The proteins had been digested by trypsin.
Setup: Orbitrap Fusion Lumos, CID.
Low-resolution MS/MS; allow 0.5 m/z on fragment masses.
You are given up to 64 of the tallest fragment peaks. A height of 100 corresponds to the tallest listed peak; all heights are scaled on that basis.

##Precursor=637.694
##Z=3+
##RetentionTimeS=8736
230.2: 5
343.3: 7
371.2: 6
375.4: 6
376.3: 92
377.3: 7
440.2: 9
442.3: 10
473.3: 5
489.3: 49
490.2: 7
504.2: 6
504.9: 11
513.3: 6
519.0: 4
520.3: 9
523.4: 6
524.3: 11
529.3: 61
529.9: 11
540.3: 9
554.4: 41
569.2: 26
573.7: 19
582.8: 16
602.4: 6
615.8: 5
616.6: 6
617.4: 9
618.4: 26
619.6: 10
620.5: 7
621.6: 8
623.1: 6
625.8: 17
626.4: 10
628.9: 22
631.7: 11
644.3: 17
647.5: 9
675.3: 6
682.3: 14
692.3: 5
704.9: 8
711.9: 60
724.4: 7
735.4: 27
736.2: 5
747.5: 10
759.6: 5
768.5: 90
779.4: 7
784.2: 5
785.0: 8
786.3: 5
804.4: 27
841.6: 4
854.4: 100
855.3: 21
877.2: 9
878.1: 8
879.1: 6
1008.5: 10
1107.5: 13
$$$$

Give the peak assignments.
376.3 y1; 377.3 y1 M+1; 442.3 b2; 489.3 y2; 490.2 y2 M+1; 504.9 b8++; 513.3 b3; 520.3 y8-H2O++; 529.3 y8++; 554.4 b9++; 573.7 b10-H2O++; 582.8 b10++; 618.4 y3; 631.7 precursor-H2O+++; 644.3 b4; 647.5 b11++; 711.9 b12++; 735.4 y12++; 747.5 y4; 759.6 b13-H2O++; 768.5 b13++; 786.3 y5-H2O; 804.4 y5; 854.4 b6; 855.3 b6 M+1; 1008.5 b8; 1107.5 b9

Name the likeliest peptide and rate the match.
[TMT6plex]-PDAMPLPGVGEELK[TMT6plex]
Confidence in the match: 0.99

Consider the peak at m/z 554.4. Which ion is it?
The ion at m/z 554.4 is b9++, corresponding to the first 9 residues (PDAMPLPGV), charge 2+.

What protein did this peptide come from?
S-adenosylhomocysteine hydrolase-like protein 1 (AHCYL1, O43865), residues 4 to 17.